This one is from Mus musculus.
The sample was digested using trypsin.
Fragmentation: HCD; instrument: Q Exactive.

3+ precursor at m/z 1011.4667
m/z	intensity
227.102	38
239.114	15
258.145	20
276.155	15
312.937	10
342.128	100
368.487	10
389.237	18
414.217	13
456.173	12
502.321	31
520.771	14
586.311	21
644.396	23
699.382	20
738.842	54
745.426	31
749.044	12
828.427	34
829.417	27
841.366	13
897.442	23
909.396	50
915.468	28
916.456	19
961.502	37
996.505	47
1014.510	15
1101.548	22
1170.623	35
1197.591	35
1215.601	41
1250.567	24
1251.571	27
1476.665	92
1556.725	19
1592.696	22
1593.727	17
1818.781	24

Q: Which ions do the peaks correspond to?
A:
| m/z | ion |
|---|---|
| 276.16 | y2 |
| 389.24 | y3 |
| 502.32 | y4 |
| 745.43 | y6 |
| 961.50 | y8 |
| 1250.57 | y10 |
| 1476.67 | y12 |
| 738.84 | y12^2 |
| 909.40 | y15^2 |
| 414.22 | b3 |
| 699.38 | b6 |
| 828.43 | b7 |
| 915.47 | b8 |
| 1014.51 | b9 |
| 1101.55 | b10 |
| 1215.60 | b11 |
| 1556.73 | b14 |
| 258.15 | y2-18 |
| 897.44 | b8-18 |
| 996.51 | b9-18 |
| 1197.59 | b11-18 |
| 227.10 | PE internal |
| 239.11 | HT internal |
| 342.13 | PED internal |
| 456.17 | NPED internal |
| 1251.57 | y10 iso1 |

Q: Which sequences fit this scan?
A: YLHTALESVSNPEDPEC[+57.0215]ESEGWLLEK
Probability: 99%

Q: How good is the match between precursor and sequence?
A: +0.8 ppm, based on a calculated m/z of 1011.4658.

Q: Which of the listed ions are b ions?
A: b3, b6, b7, b8, b9, b10, b11 and b14.

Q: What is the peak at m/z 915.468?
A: m/z 915.468 is assigned as b8, that is, the first 8 residues (YLHTALES), charge 1+.